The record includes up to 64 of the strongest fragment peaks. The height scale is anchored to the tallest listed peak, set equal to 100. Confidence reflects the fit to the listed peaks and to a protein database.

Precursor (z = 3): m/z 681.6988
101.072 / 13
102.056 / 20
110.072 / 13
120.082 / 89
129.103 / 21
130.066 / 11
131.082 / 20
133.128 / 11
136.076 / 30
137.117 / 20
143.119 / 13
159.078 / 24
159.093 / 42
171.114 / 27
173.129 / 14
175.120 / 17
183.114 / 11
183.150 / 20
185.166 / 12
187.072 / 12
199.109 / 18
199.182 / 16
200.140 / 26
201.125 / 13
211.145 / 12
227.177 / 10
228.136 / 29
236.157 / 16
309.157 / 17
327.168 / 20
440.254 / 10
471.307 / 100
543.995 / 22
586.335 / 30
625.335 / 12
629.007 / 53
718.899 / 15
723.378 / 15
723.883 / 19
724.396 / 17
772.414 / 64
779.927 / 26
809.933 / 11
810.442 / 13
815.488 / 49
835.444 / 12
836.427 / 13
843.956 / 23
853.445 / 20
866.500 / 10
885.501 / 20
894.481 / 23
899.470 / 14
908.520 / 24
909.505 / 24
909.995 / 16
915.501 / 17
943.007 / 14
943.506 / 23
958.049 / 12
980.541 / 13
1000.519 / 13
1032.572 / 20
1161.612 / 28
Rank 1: ASPTQLNAVEFLWDPAKR, confident
PTMs: none; Mass error: +7.8 ppm; Intensity explained: 62%; Cleavages seen: 12 of 17; Protein match: Transcription factor CP2-like protein 1 (TFCP2L1, Q9NZI6); Position in protein: 145-162
Peak assignments:
101.072,immonium Q
102.056,immonium E
120.082,immonium F
131.082,a2
143.119,int AV-CO
159.078,b2
159.093,immonium W
171.114,int AV
175.120,y1
199.109,int PT
200.140,int AK
228.136,a3
236.157,y4^2+
309.157,int PTQ-H2O
327.168,int PTQ
440.254,int PTQL
471.307,y4
586.335,y5
625.335,int PTQLNA
629.007,y16^3+
723.378,y12^2+
723.883,y12^2+ M+1
772.414,y6
779.927,y13^2+
835.444,y14-NH3^2+
843.956,y14^2+
885.501,y7
894.481,y15^2+
943.007,y16^2+
943.506,y16^2+ M+1
1032.572,y8
1161.612,y9

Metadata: The sample was sourced from Homo sapiens. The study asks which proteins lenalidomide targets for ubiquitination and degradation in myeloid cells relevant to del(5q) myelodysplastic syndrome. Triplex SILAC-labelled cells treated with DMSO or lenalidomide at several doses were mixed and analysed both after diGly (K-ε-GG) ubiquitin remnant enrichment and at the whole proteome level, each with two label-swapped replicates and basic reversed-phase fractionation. Recorded for this sample: extract: whole proteome; method: triplex SILAC (light/medium/heavy), basic reversed-phase fractionation, Q Exactive; silac mix: light DMSO, medium lenalidomide 1 uM, heavy lenalidomide 10 uM; fraction: 21. Digest: trypsin. Dissociation method: HCD.